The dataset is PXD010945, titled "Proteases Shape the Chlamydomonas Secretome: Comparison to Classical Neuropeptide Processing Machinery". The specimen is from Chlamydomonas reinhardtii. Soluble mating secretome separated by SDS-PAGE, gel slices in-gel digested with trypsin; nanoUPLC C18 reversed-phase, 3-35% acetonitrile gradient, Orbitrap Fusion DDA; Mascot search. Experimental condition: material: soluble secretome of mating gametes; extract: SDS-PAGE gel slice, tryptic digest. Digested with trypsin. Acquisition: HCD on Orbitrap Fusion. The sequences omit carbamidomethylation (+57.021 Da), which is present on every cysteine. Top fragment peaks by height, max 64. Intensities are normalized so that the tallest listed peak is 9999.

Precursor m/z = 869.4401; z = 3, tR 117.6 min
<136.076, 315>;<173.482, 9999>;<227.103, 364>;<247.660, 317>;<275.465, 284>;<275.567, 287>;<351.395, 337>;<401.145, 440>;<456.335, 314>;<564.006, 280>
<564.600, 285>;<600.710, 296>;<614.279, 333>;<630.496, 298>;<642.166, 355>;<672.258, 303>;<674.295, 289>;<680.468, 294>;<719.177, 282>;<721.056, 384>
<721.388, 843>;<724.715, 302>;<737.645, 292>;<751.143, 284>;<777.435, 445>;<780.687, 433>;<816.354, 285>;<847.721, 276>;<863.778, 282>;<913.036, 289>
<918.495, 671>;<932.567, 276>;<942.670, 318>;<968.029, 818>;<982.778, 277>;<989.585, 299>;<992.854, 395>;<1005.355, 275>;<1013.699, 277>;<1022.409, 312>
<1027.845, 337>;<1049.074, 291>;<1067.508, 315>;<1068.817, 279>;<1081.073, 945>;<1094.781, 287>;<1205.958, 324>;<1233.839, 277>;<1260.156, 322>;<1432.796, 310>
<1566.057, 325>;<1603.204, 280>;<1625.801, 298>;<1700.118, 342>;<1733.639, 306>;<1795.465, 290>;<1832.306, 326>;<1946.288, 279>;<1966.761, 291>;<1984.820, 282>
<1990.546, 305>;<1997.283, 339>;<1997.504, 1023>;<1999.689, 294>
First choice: [Gln->pyro-Glu]-QGYNPEVVDLISLKPFDM[Oxidation]ETIAK
Confidence: low
Competing matches: n/a
Neutral mass: 2605.298 Da
Matched peaks: 136.08 = immonium Y, 672.26 = b6, 918.50 = y16++, 968.03 = y17++, 1049.07 = y19-CH4SO++, 1067.51 = y9, 1081.07 = y19++